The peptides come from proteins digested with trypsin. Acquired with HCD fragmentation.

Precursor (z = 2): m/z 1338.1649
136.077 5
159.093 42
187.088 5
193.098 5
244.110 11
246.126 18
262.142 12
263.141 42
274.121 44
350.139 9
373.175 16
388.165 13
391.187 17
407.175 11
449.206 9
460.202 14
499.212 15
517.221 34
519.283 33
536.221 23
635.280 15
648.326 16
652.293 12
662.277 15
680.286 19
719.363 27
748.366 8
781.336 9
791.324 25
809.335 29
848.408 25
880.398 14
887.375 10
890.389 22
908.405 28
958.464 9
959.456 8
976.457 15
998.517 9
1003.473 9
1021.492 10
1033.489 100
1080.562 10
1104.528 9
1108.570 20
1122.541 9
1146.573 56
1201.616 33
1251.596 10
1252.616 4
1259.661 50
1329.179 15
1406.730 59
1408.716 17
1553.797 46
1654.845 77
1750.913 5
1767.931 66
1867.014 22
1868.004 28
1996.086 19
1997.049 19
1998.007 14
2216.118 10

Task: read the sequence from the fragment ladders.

With m/z 1338.1649 and charge 2+, the precursor has a neutral mass of 2674.315 Da.

y series, read from the C-terminus, beginning at water plus a proton (19.018):
y2 262.142: +243.124 = a gap consistent with D + K, or R + S
y3 391.187: +129.045 = E
y4 519.283: +128.096 = K
y5 648.326: +129.043 = E
y6 719.363: +71.037 = A
y7 848.408: +129.045 = E
y8 976.457: +128.049 = Q
y9 1033.489: +57.032 = G
y10 1146.573: +113.084 = L/I
y11 1259.661: +113.088 = L/I
y12 1406.730: +147.069 = F
y13 1553.797: +147.067 = F
y14 1654.845: +101.048 = T
y15 1767.931: +113.086 = L/I
y16 1867.014: +99.083 = V
End of the y ladder to MH+: 808.31 = a gap that this step does not resolve

Here is the b series, read from the N-terminus and starting from a proton (1.007):
b2 274.121: +273.114 = a gap consistent with C(+57.02) + L/I, or S + W
b3 460.202: +186.081 = W
b4 517.221: +57.019 = G
b5 680.286: +163.065 = Y
b6 809.335: +129.049 = E
b7 908.405: +99.070 = V
b8 1021.492: +113.087 = L/I
b9 1122.541: +101.049 = T

So far the sequence reads [gap 273.114]WGYEVLTFFLLGQEAEKE[gap 243.124], with masses in place of the unread parts. L stands for leucine or isoleucine, which have the same mass.

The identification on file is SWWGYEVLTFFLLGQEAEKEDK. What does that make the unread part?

273.114: SW, 273.111 by calculation
243.124: DK, 243.122 by calculation
Total: 2674.296 Da calculated, 2674.315 Da from the precursor.

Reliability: 99%
Peak identities:
| m/z | ion |
|---|---|
| 262.14 | y2 |
| 391.19 | y3 |
| 519.28 | y4 |
| 648.33 | y5 |
| 719.36 | y6 |
| 848.41 | y7 |
| 976.46 | y8 |
| 1033.49 | y9 |
| 1146.57 | y10 |
| 1259.66 | y11 |
| 1406.73 | y12 |
| 1553.80 | y13 |
| 1654.85 | y14 |
| 1767.93 | y15 |
| 1867.01 | y16 |
| 998.52 | y17²⁺ |
| 2216.12 | y19 |
| 1108.57 | y19²⁺ |
| 1201.62 | y20²⁺ |
| 274.12 | b2 |
| 460.20 | b3 |
| 517.22 | b4 |
| 680.29 | b5 |
| 809.34 | b6 |
| 908.41 | b7 |
| 1021.49 | b8 |
| 1122.54 | b9 |
| 373.18 | y3-H2O |
| 958.46 | y8-H2O |
| 1750.91 | y15-NH3 |
| 499.21 | b4-H2O |
| 662.28 | b5-H2O |
| 791.32 | b6-H2O |
| 890.39 | b7-H2O |
| 1003.47 | b8-H2O |
| 1104.53 | b9-H2O |
| 1251.60 | b10-H2O |
| 246.13 | a2 |
| 652.29 | a5 |
| 781.34 | a6 |
| 244.11 | int(WG) |
| 350.14 | int(GYE) |
| 407.18 | int(WGY) |
| 449.21 | int(GYEV) |
| 536.22 | int(WGYE) |
| 136.08 | immonium Y |
| 159.09 | immonium W |
| 1868.00 | y16 iso1 |